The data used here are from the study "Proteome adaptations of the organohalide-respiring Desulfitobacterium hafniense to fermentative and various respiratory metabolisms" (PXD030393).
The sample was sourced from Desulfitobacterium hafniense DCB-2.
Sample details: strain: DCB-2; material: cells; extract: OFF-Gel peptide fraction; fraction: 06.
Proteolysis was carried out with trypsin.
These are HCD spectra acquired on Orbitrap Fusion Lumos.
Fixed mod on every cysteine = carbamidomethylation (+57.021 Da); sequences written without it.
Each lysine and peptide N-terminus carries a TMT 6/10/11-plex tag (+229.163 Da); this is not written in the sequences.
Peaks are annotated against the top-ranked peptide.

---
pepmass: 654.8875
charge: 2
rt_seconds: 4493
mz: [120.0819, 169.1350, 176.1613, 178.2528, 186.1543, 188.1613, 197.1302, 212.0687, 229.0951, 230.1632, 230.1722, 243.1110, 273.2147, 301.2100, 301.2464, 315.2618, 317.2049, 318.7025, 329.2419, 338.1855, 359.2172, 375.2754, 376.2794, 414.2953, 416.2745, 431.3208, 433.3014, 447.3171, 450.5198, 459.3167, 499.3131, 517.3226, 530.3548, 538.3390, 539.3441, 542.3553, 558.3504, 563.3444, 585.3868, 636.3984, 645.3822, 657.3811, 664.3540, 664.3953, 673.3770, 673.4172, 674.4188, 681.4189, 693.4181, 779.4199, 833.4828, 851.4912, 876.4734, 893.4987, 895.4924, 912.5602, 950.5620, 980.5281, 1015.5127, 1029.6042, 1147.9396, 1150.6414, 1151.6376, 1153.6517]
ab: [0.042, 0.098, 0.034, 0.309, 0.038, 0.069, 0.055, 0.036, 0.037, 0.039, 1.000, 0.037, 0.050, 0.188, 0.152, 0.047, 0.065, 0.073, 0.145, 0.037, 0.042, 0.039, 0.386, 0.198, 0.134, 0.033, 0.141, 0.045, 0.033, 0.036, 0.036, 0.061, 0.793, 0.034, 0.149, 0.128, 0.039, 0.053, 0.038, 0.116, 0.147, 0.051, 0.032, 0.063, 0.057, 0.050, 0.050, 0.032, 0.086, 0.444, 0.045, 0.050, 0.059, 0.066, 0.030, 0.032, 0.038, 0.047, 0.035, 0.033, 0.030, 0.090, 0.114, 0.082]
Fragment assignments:
ion	m/z
y1 +K	376.2794
y2 +G	433.3014
y3 +P	530.3548
y4 +D	645.3822
y6 +TF	893.4987
y7 +S	980.5281
b1 +V	329.2419
b2 +S	416.2745
b3 +T	517.3226
b4 +F	664.3953
b5 +D	779.4199
b6 +P	876.4734
b3-H2O	499.3131
a1	301.2464
a4	636.3984
F immonium	120.0819
intact tag	230.1722
Possible identities:
* VSTFDPGK (confidence 99%)
Chemical formula: C54[13C]8H99N11[15N]2O17
Monoisotopic mass: 1307.7491 Da
Mass error: +8.7 ppm
Matched intensity: 56%
Bonds covered: 7 of 7
From protein: Polysulphide reductase NrfD (Dhaf_0260, B8G0Q9)
Observed mass: 1307.760 Da
Stretches of unproven order: none